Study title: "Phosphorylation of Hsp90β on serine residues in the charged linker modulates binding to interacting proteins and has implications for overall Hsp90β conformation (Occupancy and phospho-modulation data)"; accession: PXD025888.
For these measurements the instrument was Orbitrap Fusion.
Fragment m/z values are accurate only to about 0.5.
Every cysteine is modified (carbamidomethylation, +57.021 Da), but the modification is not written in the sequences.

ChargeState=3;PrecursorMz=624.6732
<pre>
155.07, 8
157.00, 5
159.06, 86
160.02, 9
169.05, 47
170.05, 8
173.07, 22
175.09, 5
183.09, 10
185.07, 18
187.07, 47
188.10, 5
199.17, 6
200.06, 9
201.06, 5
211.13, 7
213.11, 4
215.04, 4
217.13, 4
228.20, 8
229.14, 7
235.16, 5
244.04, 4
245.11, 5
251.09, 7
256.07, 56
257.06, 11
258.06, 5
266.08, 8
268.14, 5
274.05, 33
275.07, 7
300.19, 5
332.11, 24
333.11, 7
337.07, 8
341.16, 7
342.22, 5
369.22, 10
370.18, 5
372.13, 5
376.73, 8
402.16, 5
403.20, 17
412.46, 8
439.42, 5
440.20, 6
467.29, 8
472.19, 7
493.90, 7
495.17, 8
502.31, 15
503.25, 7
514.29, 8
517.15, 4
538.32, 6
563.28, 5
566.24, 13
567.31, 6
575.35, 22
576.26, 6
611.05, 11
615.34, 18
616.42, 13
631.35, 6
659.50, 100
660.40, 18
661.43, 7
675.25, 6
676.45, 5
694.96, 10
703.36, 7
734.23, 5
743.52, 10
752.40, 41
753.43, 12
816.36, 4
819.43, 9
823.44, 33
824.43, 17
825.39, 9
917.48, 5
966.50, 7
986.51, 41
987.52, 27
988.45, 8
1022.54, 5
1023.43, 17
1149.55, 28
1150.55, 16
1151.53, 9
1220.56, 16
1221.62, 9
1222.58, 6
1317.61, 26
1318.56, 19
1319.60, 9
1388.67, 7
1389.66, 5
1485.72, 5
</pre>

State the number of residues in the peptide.
It has 17 residues.

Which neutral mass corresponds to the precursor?
1870.998 Da, found by subtracting 1.00728 from the m/z and multiplying the difference by 3.

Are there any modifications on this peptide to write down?
Yes, as follows: a heavy SILAC label on R17.

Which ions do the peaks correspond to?
185.07 y1 +R[+10.0083] | 332.11 y2 +F | 403.20 y3 +A | 502.31 y4 +V | 615.34 y5 +L | 752.40 y6 +H | 376.73 y6 2+ | 823.44 y7 +A | 412.46 y7 2+ | 986.51 y8 +Y | 493.90 y8 2+ | 1149.55 y9 +Y | 575.35 y9 2+ | 1220.56 y10 +A | 611.05 y10 2+ | 1317.61 y11 +P | 659.50 y11 2+ | 1388.67 y12 +A | 694.96 y12 2+ | 1485.72 y13 +P | 743.52 y13 2+ | 187.07 b2 +SV | 274.05 b3 +S | 169.05 b2-H2O | 256.07 b3-H2O | 369.22 b4-H2O | 159.06 a2 | 753.43 y6 13C | 824.43 y7 13C | 987.52 y8 13C | 1150.55 y9 13C | 1221.62 y10 13C | 1318.56 y11 13C | 1389.66 y12 13C

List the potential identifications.
SVSIPAPAYYAHLVAFR[+10.0083] (very strong, 99%)

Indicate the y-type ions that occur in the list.
y1, y2, y3, y4, y5, y6, y7, y8, y9, y10, y11, y12 and y13.

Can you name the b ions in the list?
b2 and b3.

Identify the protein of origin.
Protein argonaute-2 (AGO2, Q9UKV8), residues 796 to 812; it is shared, with other genes numbering 1.

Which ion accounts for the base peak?
Ion: y11 2+. m/z: 659.50. Corresponds to the last 11 residues (PAYYAHLVAFR), charge 2+.